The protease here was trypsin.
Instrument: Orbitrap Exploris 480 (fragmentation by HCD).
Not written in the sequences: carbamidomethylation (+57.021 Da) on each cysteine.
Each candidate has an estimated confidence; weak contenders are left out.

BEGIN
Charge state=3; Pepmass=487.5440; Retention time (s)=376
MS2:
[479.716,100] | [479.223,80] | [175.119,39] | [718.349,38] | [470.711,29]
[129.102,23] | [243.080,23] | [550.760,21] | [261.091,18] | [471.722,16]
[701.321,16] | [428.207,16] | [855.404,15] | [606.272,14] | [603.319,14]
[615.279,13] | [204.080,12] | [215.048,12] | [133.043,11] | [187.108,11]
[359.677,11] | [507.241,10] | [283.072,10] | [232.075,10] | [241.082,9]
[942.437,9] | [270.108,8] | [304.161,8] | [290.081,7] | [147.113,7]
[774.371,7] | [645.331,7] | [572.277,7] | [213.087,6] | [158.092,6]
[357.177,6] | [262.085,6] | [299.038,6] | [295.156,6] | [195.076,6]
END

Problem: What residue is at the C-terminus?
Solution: Arginine, symbol R.

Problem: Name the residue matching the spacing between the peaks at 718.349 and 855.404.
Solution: Taking the difference yields 137.055, in agreement with histidine (H), residue mass 137.059.

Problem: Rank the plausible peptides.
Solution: ACESASHDNQSVR, 99%

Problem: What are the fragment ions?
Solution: 175.119 y1, 718.349 y6, 550.760 y10(2+), 471.722 y8(2+), 701.321 y6-17, 428.207 y7(2+), 855.404 y7, 606.272 y11-18(2+), 603.319 y5, 615.279 y11(2+), 204.080 a2, 133.043 imm(C(cam)), 359.677 y6(2+), 507.241 y9(2+), 232.075 b2, 942.437 y8, 158.092 y1-17

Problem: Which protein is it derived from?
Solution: tRNA methyltransferase 10 homolog A (TRMT10A, Q8TBZ6), residues 284 to 296.

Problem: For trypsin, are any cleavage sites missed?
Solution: None were missed.

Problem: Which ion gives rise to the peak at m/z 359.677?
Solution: m/z 359.677 represents y6(2+), namely the last 6 residues (DNQSVR), charge 2+.

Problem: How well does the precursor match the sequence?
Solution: A theoretical m/z of 487.5443 puts the error at -0.6 ppm.